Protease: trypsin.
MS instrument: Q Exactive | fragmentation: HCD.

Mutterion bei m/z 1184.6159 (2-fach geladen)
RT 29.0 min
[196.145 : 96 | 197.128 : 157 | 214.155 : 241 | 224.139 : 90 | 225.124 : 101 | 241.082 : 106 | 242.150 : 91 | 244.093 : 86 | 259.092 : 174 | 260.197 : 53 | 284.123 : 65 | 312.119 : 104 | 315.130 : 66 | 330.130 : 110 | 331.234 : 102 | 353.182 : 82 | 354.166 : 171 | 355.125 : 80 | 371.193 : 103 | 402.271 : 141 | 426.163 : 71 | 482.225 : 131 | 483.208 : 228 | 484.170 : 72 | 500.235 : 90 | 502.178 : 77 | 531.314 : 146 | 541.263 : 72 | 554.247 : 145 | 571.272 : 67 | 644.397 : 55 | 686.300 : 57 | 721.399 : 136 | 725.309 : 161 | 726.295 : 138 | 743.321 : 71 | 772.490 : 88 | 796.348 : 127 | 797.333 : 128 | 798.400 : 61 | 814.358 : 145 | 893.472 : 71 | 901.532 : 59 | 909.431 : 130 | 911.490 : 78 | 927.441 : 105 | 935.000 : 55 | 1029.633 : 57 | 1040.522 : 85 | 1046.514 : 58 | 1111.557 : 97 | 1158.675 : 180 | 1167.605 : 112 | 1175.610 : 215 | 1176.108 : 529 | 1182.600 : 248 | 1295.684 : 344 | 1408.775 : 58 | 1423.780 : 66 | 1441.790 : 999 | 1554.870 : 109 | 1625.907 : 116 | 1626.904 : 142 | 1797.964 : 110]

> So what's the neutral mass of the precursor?
2367.217 Da, found by subtracting 1.00728 from the m/z and multiplying the difference by 2.

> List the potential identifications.
QIEEAGDALPADEKEKIEAAIK
Confidence: firm, 99%
Other possibilities: none found

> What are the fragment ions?
mz,ion
214.155,a2
224.139,b2-18
225.124,b2-17
241.082,EE-18 internal
242.150,b2
244.093,AGD internal
259.092,EE internal
260.197,y2
284.123,PAD internal
312.119,EEA-18 internal
315.130,AGDA internal
330.130,EEA internal
331.234,y3
353.182,b3-18
354.166,b3-17
371.193,b3
402.271,y4
482.225,b4-18
483.208,b4-17
500.235,b4
531.314,y5
541.263,PADEK internal
554.247,b5-17
571.272,b5
644.397,y6
721.399,y13^2
725.309,b7-18
726.295,b7-17
743.321,b7
772.490,y7
796.348,b8-18
797.333,b8-17
814.358,b8
901.532,y8
909.431,b9-18
927.441,b9
935.000,y18^2
1029.633,y9
1046.514,b20-17^2
1111.557,b21^2
1158.675,y10
1175.610,parent-18^2
1176.108,parent-17^2
1423.780,y13-18
1441.790,y13
1554.870,y14
1625.907,y15
1626.904,y15 iso1
1797.964,y17

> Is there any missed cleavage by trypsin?
The peptide has 2, after K14 and K16.